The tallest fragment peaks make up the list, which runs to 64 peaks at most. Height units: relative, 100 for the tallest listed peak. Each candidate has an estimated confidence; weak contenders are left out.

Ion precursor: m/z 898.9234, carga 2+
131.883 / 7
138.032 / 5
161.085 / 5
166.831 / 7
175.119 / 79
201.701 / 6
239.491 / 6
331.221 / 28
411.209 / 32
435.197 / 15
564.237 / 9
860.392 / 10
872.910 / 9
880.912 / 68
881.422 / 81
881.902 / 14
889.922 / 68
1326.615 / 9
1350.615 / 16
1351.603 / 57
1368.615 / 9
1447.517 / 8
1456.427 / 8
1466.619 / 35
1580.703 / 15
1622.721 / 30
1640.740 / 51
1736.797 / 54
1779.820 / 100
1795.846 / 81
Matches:
  RYDELPPMYADDRR, probability 0.90
Modified residues: none | Molecular formula: C77H117N23O25S | Precursor error: +0.6 ppm | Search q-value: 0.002 | Protein: RNA-binding protein 4.1-like isoform X1 (LOC113504925, A0A7E5WR67) | Organism: Trichoplusia ni | Order taken from the database: Y2-D3, L5-D11
Peak identities:
131.883 / 7 (unknown)
138.032 / 5 (unknown)
161.085 / 5 (unknown)
166.831 / 7 (unknown)
175.119 / 79 (y1)
201.701 / 6 (unknown)
239.491 / 6 (unknown)
331.221 / 28 (y2)
411.209 / 32 (unknown)
435.197 / 15 (b3)
564.237 / 9 (b4)
860.392 / 10 (unknown)
872.910 / 9 (unknown)
880.912 / 68 (unknown)
881.422 / 81 (unknown)
881.902 / 14 (unknown)
889.922 / 68 (precursor-18^2+)
1326.615 / 9 (unknown)
1350.615 / 16 (unknown)
1351.603 / 57 (b11)
1368.615 / 9 (unknown)
1447.517 / 8 (unknown)
1456.427 / 8 (unknown)
1466.619 / 35 (b12)
1580.703 / 15 (unknown)
1622.721 / 30 (b13)
1640.740 / 51 (y13)
1736.797 / 54 (unknown)
1779.820 / 100 (unknown)
1795.846 / 81 (unknown)

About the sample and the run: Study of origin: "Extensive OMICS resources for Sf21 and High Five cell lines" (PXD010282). Organisms in this study: Spodoptera frugiperda and Trichoplusia ni. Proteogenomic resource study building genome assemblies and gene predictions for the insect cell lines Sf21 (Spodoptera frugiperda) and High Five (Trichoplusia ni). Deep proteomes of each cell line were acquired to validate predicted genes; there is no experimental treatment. Conditions of this sample: strain: High Five; material: cells; extract: tryptic peptides, high pH reversed-phase prefractionated; method: MaxQuant Andromeda peak list, HCD FTMS. Digestion enzyme: trypsin. Fragments with a clear isotope pattern were recalculated as singly charged ions.